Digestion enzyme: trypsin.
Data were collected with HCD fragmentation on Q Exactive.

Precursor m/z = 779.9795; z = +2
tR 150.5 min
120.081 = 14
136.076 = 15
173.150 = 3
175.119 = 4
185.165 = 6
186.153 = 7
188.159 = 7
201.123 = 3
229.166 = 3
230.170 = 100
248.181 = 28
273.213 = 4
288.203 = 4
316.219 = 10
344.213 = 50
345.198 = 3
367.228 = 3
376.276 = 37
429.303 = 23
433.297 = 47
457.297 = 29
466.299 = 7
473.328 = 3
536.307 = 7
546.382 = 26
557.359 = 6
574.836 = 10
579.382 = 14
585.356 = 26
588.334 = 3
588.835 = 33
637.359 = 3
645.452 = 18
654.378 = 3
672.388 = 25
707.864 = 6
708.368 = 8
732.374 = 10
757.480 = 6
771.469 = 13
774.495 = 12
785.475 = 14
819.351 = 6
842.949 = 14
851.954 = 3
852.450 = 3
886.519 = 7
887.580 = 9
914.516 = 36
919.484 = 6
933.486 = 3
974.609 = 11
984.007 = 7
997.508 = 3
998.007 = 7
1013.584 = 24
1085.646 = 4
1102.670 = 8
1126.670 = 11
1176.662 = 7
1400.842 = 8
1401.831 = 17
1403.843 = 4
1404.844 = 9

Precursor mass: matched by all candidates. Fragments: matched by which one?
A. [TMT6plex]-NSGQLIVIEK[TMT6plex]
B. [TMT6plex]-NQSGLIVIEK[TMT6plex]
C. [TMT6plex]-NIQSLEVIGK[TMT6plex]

It is C, [TMT6plex]-NIQSLEVIGK[TMT6plex].

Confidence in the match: confident
Interpreted peaks: 376.276 y1; 433.297 y2; 546.382 y3; 645.452 y4; 774.495 y5; 887.580 y6; 974.609 y7; 1102.670 y8; 344.213 b1; 457.297 b2; 585.356 b3; 672.388 b4; 785.475 b5; 914.516 b6; 1013.584 b7; 1126.670 b8; 1085.646 y8-17; 654.378 b4-18; 316.219 a1; 429.303 a2; 557.359 a3; 757.480 a5; 886.519 a6; 771.469 precursor-17^2+; 201.123 int(SL); 230.170 tag ion